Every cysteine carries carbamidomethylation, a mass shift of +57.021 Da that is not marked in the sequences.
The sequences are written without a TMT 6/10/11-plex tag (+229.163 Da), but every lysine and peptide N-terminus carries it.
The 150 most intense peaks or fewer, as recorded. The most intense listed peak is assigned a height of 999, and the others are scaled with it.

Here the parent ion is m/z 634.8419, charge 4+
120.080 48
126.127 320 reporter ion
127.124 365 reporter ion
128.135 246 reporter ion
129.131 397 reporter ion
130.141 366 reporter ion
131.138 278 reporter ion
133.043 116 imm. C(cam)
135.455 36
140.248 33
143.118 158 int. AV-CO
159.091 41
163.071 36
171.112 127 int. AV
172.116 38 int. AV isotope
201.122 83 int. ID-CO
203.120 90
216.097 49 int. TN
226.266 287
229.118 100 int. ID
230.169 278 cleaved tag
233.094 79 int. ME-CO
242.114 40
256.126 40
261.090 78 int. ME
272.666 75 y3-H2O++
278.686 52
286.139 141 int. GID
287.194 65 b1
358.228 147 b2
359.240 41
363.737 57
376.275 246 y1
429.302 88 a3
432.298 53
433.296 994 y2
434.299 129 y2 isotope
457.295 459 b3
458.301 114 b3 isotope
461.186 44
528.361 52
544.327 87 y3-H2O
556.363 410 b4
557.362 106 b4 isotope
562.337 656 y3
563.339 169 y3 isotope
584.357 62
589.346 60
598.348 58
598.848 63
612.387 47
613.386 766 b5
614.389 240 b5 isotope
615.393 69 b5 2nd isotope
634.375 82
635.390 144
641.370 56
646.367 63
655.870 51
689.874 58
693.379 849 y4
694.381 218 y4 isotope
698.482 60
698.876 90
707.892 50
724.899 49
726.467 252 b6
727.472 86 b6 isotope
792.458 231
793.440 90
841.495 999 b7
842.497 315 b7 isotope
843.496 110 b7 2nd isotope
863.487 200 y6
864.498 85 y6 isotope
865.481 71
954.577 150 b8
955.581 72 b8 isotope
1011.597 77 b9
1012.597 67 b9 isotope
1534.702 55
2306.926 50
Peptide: GAVVGIDLGTTNSCVAVMEGK
Match confidence: 0.99
Calculated mass: 2535.3442 Da
Mass error: -2.3 ppm
Protein match: Stress-70 protein, mitochondrial (HSPA9, P38646)
Position in protein: 53-73
Protein's organism: Homo sapiens
Stretches of unproven order: T10-V15, A16-V17

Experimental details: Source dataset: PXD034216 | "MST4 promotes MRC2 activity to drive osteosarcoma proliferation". The sample was taken from Homo sapiens. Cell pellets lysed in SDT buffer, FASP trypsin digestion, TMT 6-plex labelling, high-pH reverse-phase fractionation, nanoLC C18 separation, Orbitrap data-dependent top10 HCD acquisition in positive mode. Sample details: strain: SaOS-2; material: osteosarcoma cells; tmt mix: MST4 overexpression and empty vector control, three replicates each. Digested with trypsin. Setup: Orbitrap Fusion, HCD.